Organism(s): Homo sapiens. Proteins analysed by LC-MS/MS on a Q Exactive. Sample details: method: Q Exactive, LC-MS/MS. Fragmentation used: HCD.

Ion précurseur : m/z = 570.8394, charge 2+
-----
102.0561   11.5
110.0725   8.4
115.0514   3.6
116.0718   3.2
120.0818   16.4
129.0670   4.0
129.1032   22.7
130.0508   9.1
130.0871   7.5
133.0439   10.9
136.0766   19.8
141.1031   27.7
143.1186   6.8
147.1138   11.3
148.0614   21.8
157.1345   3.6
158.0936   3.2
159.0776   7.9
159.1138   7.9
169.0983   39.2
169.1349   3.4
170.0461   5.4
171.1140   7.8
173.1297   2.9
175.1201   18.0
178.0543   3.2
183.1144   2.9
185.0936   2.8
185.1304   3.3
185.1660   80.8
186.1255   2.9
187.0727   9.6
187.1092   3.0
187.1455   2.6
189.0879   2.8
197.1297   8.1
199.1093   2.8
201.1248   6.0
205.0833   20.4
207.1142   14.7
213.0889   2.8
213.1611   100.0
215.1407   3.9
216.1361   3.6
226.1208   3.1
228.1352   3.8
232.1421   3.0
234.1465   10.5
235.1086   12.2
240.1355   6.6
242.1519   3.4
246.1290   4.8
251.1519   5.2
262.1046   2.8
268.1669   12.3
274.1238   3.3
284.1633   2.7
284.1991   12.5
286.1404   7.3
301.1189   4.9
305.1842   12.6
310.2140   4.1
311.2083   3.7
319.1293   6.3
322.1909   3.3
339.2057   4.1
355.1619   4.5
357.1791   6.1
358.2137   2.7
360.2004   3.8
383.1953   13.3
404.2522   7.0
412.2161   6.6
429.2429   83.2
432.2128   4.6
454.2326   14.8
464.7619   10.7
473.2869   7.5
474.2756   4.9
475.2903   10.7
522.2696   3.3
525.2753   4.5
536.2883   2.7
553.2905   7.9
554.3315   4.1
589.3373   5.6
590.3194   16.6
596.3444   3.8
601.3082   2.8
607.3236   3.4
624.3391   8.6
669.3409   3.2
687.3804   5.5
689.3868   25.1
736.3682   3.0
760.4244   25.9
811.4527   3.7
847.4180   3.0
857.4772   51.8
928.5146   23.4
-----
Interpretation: VLAPAVDAVASK
Conf.: 0.99
PTMs: none | Formula: C51H89N13O16 | Precursor error: +8.1 ppm | Intensity explained: 64% | Neutral mass: 1139.664 Da
Fragment ions: 129.1032 (y1-H2O+); 130.0871 (y1-NH3+); 141.1031 (internal AP-CO); 143.1186 (internal AV-CO); 147.1138 (y1+); 157.1345 (internal LA-CO); 159.0776 (internal AS); 169.0983 (internal AP); 171.1140 (internal AV); 185.1304 (internal LA); 185.1660 (a2+); 187.0727 (internal DA); 213.1611 (b2+); 216.1361 (y2-H2O+); 234.1465 (y2+); 240.1355 (internal APA); 242.1519 (internal AVA); 268.1669 (internal PAV); 284.1991 (b3+); 286.1404 (internal AVD); 305.1842 (y3+); 339.2057 (internal APAV); 357.1791 (internal AVDA); 383.1953 (internal PAVD); 404.2522 (y4+); 429.2429 (y9++); 454.2326 (internal PAVDA); 464.7619 (y10++); 475.2903 (y5+); 590.3194 (y6+); 689.3868 (y7+); 760.4244 (y8+); 857.4772 (y9+); 928.5146 (y10+)